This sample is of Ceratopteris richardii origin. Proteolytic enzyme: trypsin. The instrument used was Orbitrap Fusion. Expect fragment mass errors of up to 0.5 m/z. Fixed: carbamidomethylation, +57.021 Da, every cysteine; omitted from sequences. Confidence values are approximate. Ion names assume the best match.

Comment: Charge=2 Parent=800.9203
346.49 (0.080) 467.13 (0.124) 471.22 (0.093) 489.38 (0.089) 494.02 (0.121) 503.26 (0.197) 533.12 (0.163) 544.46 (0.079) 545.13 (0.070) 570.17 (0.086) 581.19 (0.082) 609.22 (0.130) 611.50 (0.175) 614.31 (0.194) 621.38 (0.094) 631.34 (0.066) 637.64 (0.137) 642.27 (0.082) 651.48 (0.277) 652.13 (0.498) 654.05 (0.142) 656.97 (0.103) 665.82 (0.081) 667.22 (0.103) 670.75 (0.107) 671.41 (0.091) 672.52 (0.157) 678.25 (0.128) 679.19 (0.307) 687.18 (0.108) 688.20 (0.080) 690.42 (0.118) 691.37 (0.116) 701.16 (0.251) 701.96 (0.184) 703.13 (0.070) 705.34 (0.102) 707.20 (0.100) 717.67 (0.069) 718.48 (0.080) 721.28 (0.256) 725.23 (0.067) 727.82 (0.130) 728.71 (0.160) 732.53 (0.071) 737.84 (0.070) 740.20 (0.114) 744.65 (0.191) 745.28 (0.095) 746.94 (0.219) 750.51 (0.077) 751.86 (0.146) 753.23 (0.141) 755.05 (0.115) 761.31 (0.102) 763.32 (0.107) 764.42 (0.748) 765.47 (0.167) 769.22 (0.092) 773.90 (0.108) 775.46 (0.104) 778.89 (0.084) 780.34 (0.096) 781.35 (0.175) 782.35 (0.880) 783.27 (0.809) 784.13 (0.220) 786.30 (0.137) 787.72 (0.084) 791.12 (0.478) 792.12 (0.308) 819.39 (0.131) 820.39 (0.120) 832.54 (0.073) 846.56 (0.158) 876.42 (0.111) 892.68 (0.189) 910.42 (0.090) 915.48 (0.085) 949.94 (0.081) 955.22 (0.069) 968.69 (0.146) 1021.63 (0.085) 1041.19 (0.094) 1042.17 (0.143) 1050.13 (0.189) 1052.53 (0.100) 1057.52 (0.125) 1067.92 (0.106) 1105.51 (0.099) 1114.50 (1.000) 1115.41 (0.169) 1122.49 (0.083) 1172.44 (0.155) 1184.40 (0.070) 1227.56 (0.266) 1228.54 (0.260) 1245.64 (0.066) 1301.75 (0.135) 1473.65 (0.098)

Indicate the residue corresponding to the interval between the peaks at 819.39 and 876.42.
The step is 57.03; glycine (G) has residue mass 57.02 and matches it.

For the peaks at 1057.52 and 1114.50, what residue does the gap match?
Gap 56.98: glycine (G), residue mass 57.02.

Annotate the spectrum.
b5 544.46
y5 581.19
y12 2+ 614.31
y7 725.23
y14 2+ 744.65
y8 782.35
b7 819.39
b8 876.42
y9 910.42
b9-H2O 915.48
y10 1057.52
y11 1114.50
y11 13C 1115.41
y12 1227.56

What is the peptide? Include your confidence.
LFIIGFQGGSTGEFK 99%

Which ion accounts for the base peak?
m/z 1114.50 is labelled y11, which refers to the last 11 residues (GFQGGSTGEFK), charge 1+.

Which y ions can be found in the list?
y5, y7, y8, y9, y10, y11, y12 and y14.